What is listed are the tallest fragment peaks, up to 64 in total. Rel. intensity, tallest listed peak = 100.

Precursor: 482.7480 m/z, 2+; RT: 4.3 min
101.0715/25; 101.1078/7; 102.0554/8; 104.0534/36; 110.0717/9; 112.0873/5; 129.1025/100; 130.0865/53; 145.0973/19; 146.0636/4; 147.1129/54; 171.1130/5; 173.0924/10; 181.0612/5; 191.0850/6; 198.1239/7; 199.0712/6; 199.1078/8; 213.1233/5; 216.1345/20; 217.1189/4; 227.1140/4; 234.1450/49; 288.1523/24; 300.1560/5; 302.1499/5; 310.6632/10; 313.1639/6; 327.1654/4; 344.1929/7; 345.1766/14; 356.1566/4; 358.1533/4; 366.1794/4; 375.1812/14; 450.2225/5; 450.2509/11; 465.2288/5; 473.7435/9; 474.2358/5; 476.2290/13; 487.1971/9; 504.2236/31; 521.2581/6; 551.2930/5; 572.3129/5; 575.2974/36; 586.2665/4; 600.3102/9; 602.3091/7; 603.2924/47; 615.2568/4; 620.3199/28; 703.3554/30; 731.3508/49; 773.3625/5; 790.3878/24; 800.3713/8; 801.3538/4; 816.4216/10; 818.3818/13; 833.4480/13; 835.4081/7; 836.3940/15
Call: MSREVQSK
Est. probability: 99%
Alternative assignments: n/a
Mods: none
Explained intensity: 75%
Bonds covered: 6 of 7
From protein: Transgelin (Tagln, P37804)
Protein positions: 10-17
Organism: Mus musculus
Measured neutral mass: 963.481 Da
Specificity: one end was not made by the enzyme
Order not fixed by the main ion series: S2-R3
Fragment assignments: y1-H2O+ at 129.1025; y1+ at 147.1129; y1-NH3+ at 130.0865; b6+ at 731.3508; y2+ at 234.1450; b5+ at 603.2924; imm(M) at 104.0534; a5+ at 575.2974; b4+ at 504.2236; a6+ at 703.3554; imm(Q) at 101.0715; a7+ at 790.3878; y2-H2O+ at 216.1345; y3-NH3+ at 345.1766; b3+ at 375.1812; b7+ at 818.3818; a4+ at 476.2290; y7+ at 833.4480; y7-NH3+ at 816.4216; b4-NH3+ at 487.1971; prec-H2O++ at 473.7435; imm(E) at 102.0554; b7-H2O+ at 800.3713; y3-H2O+ at 344.1929; imm(K) at 101.1078; a2+ at 191.0850; imm(R-NH3) at 112.0873; prec-NH3++ at 474.2358; b5++ at 302.1499; b7-NH3+ at 801.3538; b6++ at 366.1794; b3-NH3+ at 358.1533; b5-NH3+ at 586.2665; y2-NH3+ at 217.1189

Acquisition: The sample analysed here came from Mus musculus. The study measures protein turnover and expression of intestinal epithelial cell proteins in mice by in vivo stable isotope labelling over time. Five intestinal segments are compared, and germ-free mice are compared with conventionally raised mice. The sample: treatment: germ-free. Digestion was done with trypsin. Fragment ions were generated by HCD.